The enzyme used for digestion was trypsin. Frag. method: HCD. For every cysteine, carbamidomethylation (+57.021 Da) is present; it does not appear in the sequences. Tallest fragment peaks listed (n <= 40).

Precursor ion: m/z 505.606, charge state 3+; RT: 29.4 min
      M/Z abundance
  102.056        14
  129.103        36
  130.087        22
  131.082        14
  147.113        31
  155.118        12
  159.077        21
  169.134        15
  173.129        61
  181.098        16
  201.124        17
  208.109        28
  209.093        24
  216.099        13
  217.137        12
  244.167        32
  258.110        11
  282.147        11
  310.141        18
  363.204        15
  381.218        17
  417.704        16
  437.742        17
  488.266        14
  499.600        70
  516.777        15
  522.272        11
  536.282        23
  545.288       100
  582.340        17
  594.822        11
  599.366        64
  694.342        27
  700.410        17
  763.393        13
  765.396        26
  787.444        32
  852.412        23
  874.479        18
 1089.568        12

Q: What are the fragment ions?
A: y1-H2O at 129.103; y1-NH3 at 130.087; internal-GT-CO at 131.082; y1 at 147.113; internal-GT at 159.077; internal-TV-CO at 173.129; internal-TV at 201.124; b2-H2O at 208.109; b2-NH3 at 209.093; internal-GGT at 216.099; b3-NH3 at 310.141; y8(2+) at 437.742; y9(2+) at 488.266; prec-H2O(3+) at 499.600; y10(2+) at 516.777; b6-H2O at 522.272; y11-H2O(2+) at 536.282; y11(2+) at 545.288; y5-NH3 at 582.340; y12(2+) at 594.822; y5 at 599.366; y6 at 700.410; y7 at 787.444; y8 at 874.479; y11 at 1089.568

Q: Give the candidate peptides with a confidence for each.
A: QPTVGGTSSTPRAQK [99%]

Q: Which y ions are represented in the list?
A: y1, y5, y6, y7, y8, y9, y10, y11 and y12.